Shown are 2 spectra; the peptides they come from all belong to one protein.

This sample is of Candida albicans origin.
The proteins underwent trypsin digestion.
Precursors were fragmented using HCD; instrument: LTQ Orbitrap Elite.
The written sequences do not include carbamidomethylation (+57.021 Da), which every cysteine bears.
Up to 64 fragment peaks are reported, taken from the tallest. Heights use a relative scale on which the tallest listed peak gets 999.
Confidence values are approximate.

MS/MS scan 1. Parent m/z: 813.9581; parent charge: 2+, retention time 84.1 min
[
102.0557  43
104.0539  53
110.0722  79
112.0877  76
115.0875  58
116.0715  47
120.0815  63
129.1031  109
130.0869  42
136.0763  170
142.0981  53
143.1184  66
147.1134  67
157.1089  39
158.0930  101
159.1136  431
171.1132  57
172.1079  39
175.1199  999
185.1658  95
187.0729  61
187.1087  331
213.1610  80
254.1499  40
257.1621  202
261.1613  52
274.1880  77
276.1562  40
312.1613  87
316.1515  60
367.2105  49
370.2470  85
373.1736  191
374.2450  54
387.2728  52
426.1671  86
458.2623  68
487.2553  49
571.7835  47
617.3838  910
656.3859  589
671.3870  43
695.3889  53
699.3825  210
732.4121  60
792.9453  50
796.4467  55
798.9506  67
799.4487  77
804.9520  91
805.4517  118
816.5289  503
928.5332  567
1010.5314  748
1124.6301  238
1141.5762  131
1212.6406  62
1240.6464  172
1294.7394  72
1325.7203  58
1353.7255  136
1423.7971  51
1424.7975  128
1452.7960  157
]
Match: SVEGIGRPVDMVIVR 0.99
Annotated peaks:
[
102.0557  43 (E immonium)
104.0539  53 (M immonium)
110.0722  79 (n/a)
112.0877  76 (R-17 immonium)
115.0875  58 (n/a)
116.0715  47 (n/a)
120.0815  63 (n/a)
129.1031  109 (n/a)
130.0869  42 (n/a)
136.0763  170 (n/a)
142.0981  53 (n/a)
143.1184  66 (int(GI-28))
147.1134  67 (n/a)
157.1089  39 (y1-18)
158.0930  101 (y1-17)
159.1136  431 (a2)
171.1132  57 (int(GI))
172.1079  39 (n/a)
175.1199  999 (y1)
185.1658  95 (int(VI-28))
187.0729  61 (int(EG))
187.1087  331 (b2)
213.1610  80 (int(VI))
254.1499  40 (n/a)
257.1621  202 (y2-17)
261.1613  52 (n/a)
274.1880  77 (y2)
276.1562  40 (n/a)
312.1613  87 (n/a)
316.1515  60 (b3)
367.2105  49 (n/a)
370.2470  85 (y3-17)
373.1736  191 (b4)
374.2450  54 (n/a)
387.2728  52 (y3)
426.1671  86 (n/a)
458.2623  68 (n/a)
487.2553  49 (n/a)
571.7835  47 (n/a)
617.3838  910 (y5)
656.3859  589 (y12^2)
671.3870  43 (a7)
695.3889  53 (n/a)
699.3825  210 (b7)
732.4121  60 (y6)
792.9453  50 (n/a)
796.4467  55 (n/a)
798.9506  67 (n/a)
799.4487  77 (n/a)
804.9520  91 (parent-18^2)
805.4517  118 (parent-17^2)
816.5289  503 (n/a)
928.5332  567 (y8)
1010.5314  748 (b10)
1124.6301  238 (y10-17)
1141.5762  131 (b11)
1212.6406  62 (a12)
1240.6464  172 (b12)
1294.7394  72 (y12-17)
1325.7203  58 (n/a)
1353.7255  136 (b13)
1423.7971  51 (n/a)
1424.7975  128 (a14)
1452.7960  157 (b14)
]

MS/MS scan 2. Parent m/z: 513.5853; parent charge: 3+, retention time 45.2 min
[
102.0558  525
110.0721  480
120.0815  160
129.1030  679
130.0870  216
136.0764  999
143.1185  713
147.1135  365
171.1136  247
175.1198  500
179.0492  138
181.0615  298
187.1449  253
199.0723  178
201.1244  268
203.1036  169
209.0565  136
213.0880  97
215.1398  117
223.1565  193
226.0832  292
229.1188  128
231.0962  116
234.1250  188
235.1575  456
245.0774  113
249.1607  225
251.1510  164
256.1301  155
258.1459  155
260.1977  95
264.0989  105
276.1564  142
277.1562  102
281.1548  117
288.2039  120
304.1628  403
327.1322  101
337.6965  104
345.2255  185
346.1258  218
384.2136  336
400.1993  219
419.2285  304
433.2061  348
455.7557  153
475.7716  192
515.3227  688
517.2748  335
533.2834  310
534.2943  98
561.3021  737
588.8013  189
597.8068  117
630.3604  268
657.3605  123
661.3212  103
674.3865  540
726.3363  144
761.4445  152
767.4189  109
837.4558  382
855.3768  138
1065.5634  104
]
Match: ENTEDLYIKEER 0.99
Annotated peaks:
[
102.0558  525 (a1)
110.0721  480 (n/a)
120.0815  160 (n/a)
129.1030  679 (n/a)
130.0870  216 (n/a)
136.0764  999 (Y immonium)
143.1185  713 (n/a)
147.1135  365 (n/a)
171.1136  247 (n/a)
175.1198  500 (y1)
179.0492  138 (n/a)
181.0615  298 (n/a)
187.1449  253 (n/a)
199.0723  178 (n/a)
201.1244  268 (n/a)
203.1036  169 (n/a)
209.0565  136 (n/a)
213.0880  97 (n/a)
215.1398  117 (n/a)
223.1565  193 (n/a)
226.0832  292 (b2-18)
229.1188  128 (n/a)
231.0962  116 (n/a)
234.1250  188 (n/a)
235.1575  456 (n/a)
245.0774  113 (n/a)
249.1607  225 (n/a)
251.1510  164 (n/a)
256.1301  155 (n/a)
258.1459  155 (n/a)
260.1977  95 (n/a)
264.0989  105 (n/a)
276.1564  142 (n/a)
277.1562  102 (n/a)
281.1548  117 (y4^2)
288.2039  120 (n/a)
304.1628  403 (y2)
327.1322  101 (b3-18)
337.6965  104 (y5^2)
345.2255  185 (n/a)
346.1258  218 (int(TED))
384.2136  336 (n/a)
400.1993  219 (n/a)
419.2285  304 (y6^2)
433.2061  348 (y3)
455.7557  153 (n/a)
475.7716  192 (y7^2)
515.3227  688 (n/a)
517.2748  335 (n/a)
533.2834  310 (y8^2)
534.2943  98 (int(YIKE))
561.3021  737 (y4)
588.8013  189 (y9-18^2)
597.8068  117 (y9^2)
630.3604  268 (n/a)
657.3605  123 (y5-17)
661.3212  103 (n/a)
674.3865  540 (y5)
726.3363  144 (n/a)
761.4445  152 (n/a)
767.4189  109 (n/a)
837.4558  382 (y6)
855.3768  138 (n/a)
1065.5634  104 (y8)
]

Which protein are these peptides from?
homoisocitrate dehydrogenase (LYS12, Q5A9D9).

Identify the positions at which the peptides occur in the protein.
SVEGIGRPVDMVIVR (126-140), ENTEDLYIKEER (141-152).

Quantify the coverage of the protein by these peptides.
Sequence coverage: 27/376 residues, 7%.